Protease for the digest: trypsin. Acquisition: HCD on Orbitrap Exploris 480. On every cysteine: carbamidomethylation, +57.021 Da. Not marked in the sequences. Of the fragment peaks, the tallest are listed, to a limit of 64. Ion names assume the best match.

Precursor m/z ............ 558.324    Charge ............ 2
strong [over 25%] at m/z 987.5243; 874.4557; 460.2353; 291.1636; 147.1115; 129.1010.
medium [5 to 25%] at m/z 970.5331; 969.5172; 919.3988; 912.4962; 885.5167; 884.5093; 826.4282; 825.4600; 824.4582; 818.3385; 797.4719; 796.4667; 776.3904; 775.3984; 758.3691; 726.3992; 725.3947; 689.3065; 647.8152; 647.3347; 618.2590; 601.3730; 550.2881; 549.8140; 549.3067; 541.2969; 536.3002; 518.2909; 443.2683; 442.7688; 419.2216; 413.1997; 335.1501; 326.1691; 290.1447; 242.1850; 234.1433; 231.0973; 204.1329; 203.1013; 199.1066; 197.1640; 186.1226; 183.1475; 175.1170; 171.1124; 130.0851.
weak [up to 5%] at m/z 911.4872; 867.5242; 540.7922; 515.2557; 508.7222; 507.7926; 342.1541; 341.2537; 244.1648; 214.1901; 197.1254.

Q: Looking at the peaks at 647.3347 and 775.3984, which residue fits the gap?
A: Observed difference: 128.0637. Matching residue: glutamine (Q). Residue mass: 128.0586.

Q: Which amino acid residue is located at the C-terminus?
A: The residue is lysine (K).

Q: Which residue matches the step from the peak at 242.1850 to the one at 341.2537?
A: The peaks are 99.0687 apart, matching valine (V) with residue mass 99.0684.

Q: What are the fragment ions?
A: y1 +K 147.11, y4 +NSA 419.22, y5 +V 518.29, y6 +E 647.33, y7 +Q 775.40, y8 +V 874.46, y9 +I 987.52, b2 +KI 242.19, b3 +V 341.25, b9 969.52, y1-18 129.10, y1-17 130.09, y7-17 758.37, b5-17^2 291.16, a2 214.19, prec-18^2 549.31, prec-17^2 549.81

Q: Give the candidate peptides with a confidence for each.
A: KIVQEVNSAK
Confidence: 99%

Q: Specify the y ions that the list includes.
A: y1, y4, y5, y6, y7, y8 and y9.